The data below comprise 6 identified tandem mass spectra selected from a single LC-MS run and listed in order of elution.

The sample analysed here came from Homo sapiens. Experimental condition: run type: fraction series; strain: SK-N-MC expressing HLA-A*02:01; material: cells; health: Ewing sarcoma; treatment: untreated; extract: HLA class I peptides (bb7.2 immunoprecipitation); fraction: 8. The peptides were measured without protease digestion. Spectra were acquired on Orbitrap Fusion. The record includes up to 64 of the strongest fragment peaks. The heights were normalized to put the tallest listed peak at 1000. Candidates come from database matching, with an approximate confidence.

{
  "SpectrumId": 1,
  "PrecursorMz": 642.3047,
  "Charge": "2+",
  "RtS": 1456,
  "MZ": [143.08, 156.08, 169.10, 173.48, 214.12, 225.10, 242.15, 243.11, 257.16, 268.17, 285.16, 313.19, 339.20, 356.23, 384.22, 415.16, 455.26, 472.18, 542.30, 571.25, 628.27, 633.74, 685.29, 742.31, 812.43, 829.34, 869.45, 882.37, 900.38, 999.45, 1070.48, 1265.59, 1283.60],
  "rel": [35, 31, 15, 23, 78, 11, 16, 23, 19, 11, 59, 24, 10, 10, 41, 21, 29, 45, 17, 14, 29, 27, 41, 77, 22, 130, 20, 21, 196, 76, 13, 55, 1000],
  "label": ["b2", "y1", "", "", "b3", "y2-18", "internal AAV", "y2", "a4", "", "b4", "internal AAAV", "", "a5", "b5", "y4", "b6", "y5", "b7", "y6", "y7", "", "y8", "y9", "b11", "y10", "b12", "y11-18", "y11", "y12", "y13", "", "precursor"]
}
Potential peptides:
1. AAAAVASGGGVGGDSH	secure
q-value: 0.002
Protein's organism: Homo sapiens
Stretches of unproven order: G13-D14

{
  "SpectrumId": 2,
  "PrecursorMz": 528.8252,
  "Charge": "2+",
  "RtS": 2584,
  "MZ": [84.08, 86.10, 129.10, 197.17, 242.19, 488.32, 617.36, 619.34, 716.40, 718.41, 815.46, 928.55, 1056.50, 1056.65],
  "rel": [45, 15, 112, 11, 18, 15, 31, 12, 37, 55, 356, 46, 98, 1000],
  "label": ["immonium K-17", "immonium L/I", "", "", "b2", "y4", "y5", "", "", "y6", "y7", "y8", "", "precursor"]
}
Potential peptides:
1. KLPTEITRV	secure
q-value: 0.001
Protein's organism: Homo sapiens
Stretches of unproven order: I6-V9

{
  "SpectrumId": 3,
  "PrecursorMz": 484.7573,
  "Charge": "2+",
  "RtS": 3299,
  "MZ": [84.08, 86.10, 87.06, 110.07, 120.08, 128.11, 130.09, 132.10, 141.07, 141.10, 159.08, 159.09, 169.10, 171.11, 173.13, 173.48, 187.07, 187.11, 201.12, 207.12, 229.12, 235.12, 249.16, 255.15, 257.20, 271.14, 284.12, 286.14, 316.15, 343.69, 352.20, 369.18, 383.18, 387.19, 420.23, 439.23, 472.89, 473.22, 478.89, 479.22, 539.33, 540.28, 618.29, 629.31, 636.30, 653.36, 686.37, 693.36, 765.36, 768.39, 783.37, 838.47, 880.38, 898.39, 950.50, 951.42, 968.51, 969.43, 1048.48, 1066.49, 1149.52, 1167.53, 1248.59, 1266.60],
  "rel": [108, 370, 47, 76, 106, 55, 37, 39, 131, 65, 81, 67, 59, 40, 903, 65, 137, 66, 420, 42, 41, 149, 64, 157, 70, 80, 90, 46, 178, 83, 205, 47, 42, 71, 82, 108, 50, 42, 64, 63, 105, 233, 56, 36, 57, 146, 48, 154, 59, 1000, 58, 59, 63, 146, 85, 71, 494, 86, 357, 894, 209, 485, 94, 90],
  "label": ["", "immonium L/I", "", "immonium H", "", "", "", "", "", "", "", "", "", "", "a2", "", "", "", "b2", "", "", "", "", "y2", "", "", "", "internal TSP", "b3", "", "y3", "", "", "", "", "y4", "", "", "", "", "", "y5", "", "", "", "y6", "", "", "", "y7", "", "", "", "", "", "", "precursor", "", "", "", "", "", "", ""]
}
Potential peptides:
1. SIDLTSPHV	secure
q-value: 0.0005
Protein's organism: Homo sapiens
Stretches of unproven order: S1-I2, H8-V9

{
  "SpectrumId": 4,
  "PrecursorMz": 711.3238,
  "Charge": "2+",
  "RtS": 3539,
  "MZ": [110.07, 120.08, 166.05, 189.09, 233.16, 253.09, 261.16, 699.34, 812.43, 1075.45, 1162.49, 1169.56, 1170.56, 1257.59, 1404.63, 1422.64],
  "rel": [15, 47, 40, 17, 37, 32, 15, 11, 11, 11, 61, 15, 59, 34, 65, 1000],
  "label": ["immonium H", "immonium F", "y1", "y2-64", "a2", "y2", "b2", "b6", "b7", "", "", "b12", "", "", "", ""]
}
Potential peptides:
1. FLSVDHLGGGGESM(ox)	probable
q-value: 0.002
Protein's organism: Homo sapiens
Stretches of unproven order: F1-L2, S3-H6, G8-E12

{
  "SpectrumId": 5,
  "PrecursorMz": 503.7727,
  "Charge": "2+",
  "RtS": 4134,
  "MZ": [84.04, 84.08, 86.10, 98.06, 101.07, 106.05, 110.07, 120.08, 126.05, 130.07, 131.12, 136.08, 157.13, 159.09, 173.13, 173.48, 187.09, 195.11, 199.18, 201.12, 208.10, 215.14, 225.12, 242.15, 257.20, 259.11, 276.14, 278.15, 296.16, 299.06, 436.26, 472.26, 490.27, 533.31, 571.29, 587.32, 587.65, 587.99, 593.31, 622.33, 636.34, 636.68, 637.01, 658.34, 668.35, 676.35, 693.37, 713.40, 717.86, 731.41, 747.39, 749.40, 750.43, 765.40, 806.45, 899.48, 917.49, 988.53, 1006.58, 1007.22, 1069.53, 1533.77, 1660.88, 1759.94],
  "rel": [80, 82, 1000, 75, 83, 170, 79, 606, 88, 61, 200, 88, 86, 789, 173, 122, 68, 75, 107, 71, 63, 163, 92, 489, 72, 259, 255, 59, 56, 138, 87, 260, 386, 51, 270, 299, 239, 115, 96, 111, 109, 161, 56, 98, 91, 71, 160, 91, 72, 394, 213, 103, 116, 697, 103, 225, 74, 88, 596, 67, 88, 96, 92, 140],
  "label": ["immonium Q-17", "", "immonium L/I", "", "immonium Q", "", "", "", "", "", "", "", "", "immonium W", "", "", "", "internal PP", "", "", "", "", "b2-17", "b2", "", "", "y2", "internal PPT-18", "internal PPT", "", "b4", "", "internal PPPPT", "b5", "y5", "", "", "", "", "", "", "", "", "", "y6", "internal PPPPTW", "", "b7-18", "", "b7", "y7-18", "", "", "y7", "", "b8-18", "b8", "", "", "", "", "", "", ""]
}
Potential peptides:
1. LQPPPPTWA	secure
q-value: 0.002
Protein's organism: Homo sapiens
Stretches of unproven order: L1-Q2, P6-T7

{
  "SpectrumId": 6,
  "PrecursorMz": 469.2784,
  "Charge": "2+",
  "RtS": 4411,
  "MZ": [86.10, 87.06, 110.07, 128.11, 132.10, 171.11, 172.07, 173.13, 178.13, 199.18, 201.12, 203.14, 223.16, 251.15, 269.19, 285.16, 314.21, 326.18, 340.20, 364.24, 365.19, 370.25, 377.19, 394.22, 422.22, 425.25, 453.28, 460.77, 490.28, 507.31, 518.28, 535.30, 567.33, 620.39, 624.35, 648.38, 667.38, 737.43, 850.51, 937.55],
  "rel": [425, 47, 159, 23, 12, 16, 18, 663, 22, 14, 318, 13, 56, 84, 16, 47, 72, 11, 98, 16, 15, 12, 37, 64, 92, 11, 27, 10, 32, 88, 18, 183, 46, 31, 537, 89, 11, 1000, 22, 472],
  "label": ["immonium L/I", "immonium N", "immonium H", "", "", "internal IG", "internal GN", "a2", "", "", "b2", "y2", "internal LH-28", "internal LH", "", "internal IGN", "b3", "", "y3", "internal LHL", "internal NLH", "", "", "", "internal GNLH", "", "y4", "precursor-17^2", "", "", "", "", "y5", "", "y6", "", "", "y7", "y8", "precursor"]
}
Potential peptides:
1. SLIGNLHLA	secure
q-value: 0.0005
Protein's organism: Homo sapiens
Stretches of unproven order: L8-A9